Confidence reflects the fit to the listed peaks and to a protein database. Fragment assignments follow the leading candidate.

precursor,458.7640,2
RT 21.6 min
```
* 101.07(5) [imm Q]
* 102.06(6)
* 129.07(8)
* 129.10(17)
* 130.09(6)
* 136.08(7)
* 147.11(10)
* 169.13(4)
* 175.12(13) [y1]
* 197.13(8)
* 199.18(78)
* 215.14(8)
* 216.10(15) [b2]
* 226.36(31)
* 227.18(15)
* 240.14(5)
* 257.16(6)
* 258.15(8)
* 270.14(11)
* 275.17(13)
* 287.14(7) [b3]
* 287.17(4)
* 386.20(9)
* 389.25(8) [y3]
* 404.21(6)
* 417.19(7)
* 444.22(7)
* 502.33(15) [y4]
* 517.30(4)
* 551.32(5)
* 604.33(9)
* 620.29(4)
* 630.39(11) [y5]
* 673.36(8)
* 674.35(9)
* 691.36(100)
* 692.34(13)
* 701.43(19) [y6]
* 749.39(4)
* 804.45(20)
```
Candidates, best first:
- TNAQLTIR: near certain
Mods: none; Monoisotopic mass: 915.5138 Da; Share of listed intensity explained: 17%; Protein match: UV radiation resistance-associated gene protein (UVRAG, Q9P2Y5); Observed mass: 915.513 Da; Order not fixed by the main ion series: T1-N2, T6-I7
Looks chimeric with: IISSIEQK (2+), giving y1 147.11, b2 227.18, y2 275.17, y3 404.21, y4 517.30, y5 604.33, y6 691.36, y7 804.45

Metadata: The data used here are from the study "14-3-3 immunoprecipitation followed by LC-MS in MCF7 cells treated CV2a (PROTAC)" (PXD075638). organism=Homo sapiens. Sample details: strain: MCF7; material: cells; extract: pan-14-3-3 immunoprecipitation. Protease used: trypsin. Instrument and fragmentation method: Orbitrap Exploris 480, HCD.